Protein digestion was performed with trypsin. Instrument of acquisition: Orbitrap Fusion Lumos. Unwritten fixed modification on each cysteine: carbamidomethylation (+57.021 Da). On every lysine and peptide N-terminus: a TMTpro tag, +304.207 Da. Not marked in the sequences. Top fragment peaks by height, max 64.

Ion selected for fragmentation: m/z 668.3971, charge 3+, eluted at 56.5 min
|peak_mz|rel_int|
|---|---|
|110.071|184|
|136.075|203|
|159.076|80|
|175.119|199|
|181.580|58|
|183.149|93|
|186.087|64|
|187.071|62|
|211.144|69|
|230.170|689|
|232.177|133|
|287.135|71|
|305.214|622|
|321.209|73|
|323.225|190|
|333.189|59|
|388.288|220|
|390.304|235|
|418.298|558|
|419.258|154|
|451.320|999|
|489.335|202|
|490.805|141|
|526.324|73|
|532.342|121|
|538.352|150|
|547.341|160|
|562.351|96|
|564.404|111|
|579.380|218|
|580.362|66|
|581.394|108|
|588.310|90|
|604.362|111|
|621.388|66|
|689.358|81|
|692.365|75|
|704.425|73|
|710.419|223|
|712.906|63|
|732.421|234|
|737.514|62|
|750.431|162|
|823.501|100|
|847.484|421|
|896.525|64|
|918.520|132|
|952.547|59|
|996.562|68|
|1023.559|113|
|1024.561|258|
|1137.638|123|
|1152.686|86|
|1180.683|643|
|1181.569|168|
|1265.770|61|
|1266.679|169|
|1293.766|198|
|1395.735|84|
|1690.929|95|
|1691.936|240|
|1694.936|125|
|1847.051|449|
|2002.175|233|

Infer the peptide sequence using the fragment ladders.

The precursor, m/z 668.3971 with charge state 3+, has neutral mass 2002.169 Da.

y series (read from the C-terminus; start 19.018, water plus a proton):
y1 451.320: +432.302 = K(+304.21)
y2 579.380: +128.060 = Q
y3 710.419: +131.039 = M
y4 823.501: +113.082 = L/I
y5 952.547: +129.046 = E
y 1266.679: +314.132 = a gap, perhaps Q + W
The whole peptide (MH+) lies 736.50 above the last y ion, matching K(+304.21) with the terminal +304.21

With a proton (1.007) as the starting point, the b ladder from the N-terminus reads:
b1 737.514: +736.507 = K(+304.21) with the terminal +304.21
b 1180.683: +443.169 = a gap that this step does not resolve
b 1293.766: +113.083 = L/I
Step from the last b ion to MH+ less water: 691.40 = a gap that this step does not resolve

Combined: K[gap 314.132]ELMQK. These steps give only the mass of each gap. L = Leu or Ile.

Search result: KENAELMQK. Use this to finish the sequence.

314.132: ENA, 314.123 by calculation
Whole peptide: calculated 2002.170 Da, measured 2002.169.

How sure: 99%
Ion assignments: 451.320 -> y1, 1180.683 -> b5, 305.214 -> tag ion, 710.419 -> y3, 579.380 -> y2, 1293.766 -> b6, 1266.679 -> y8, 490.805 -> b3++, 823.501 -> y4, 562.351 -> y2-NH3, 1152.686 -> a5, 526.324 -> b4++, 712.906 -> b7++, 737.514 -> b1, 1265.770 -> a6, 952.547 -> y5